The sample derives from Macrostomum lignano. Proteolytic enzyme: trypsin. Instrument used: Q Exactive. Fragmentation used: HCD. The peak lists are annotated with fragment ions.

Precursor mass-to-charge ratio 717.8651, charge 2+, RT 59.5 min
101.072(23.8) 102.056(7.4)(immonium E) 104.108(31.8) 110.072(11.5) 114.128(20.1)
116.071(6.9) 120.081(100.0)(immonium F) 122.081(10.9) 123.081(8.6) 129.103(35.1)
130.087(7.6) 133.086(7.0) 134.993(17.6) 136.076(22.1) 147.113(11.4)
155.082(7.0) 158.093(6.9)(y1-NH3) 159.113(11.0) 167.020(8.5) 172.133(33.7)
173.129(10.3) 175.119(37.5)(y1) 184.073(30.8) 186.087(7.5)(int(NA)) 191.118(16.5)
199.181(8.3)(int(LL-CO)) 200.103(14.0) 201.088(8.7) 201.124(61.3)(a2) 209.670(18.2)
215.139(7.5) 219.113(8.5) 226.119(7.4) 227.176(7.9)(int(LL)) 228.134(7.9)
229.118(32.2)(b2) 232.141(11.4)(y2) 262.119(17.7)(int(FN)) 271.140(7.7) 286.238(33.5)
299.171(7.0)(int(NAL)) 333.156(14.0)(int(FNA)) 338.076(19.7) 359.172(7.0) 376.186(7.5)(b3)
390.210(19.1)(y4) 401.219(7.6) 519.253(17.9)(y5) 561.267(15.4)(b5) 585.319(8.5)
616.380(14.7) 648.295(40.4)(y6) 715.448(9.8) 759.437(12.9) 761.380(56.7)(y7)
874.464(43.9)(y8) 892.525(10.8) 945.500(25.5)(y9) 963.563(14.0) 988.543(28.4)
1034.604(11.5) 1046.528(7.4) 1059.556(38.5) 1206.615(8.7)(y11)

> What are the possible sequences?
#1 DLFNALLEESAGR (secure)

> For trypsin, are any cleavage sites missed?
None were missed.

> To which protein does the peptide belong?
K Homology domain-containing protein (BOX15_Mlig033523g1, A0A267GC81), residues 90 to 102 (other genes whose proteins hold it: 3).

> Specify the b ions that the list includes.
b2, b3 and b5.